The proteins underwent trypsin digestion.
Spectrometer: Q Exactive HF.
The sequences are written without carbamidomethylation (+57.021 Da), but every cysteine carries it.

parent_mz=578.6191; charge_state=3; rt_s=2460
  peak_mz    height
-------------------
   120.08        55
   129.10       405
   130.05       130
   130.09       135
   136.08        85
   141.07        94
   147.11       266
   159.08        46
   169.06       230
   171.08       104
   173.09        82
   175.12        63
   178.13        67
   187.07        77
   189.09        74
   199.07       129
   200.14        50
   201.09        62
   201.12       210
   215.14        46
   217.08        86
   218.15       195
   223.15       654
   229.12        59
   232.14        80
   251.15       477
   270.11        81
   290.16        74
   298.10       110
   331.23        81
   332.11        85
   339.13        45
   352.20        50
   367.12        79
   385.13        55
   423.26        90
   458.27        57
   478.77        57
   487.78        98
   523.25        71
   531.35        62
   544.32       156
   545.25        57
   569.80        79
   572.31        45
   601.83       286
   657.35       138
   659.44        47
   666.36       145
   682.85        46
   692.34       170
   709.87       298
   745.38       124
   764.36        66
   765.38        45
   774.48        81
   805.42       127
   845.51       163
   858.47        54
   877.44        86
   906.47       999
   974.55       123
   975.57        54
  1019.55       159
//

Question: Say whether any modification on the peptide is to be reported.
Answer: No.

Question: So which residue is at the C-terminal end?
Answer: Lysine, written K.

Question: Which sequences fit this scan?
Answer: EGESEDLEADKSIIAK (confident, 99%)

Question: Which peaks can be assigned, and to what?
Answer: 129.10 [y1-H2O] | 709.87 [y13^2] | 601.83 [y11^2] | 147.11 [y1] | 169.06 [b2-H2O] | 201.12 [y2-NH3] | 218.15 [y2] | 845.51 [y8] | 544.32 [y10^2] | 666.36 [y12^2] | 657.35 [y12-H2O^2] | 130.09 [y1-NH3] | 974.55 [y9] | 298.10 [b3-H2O] | 487.78 [y9^2] | 423.26 [y8^2] | 332.11 [SED internal] | 331.23 [y3] | 187.07 [b2] | 531.35 [y5] | 478.77 [y9-H2O^2] | 385.13 [b4-H2O] | 200.14 [y2-H2O] | 659.44 [y6] | 159.08 [a2] | 765.38 [y14-H2O^2]

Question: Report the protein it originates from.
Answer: non-specific serine/threonine protein kinase (A0A7M7T6N7), residues 4127 to 4142 (shared; other genes: 9).

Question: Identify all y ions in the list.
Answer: y1, y2, y3, y5, y6, y8, y9, y10, y11, y12 and y13.

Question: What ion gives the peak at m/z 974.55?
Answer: Ion: y9. m/z: 974.55. Corresponds to the last 9 residues (EADKSIIAK), charge 1+.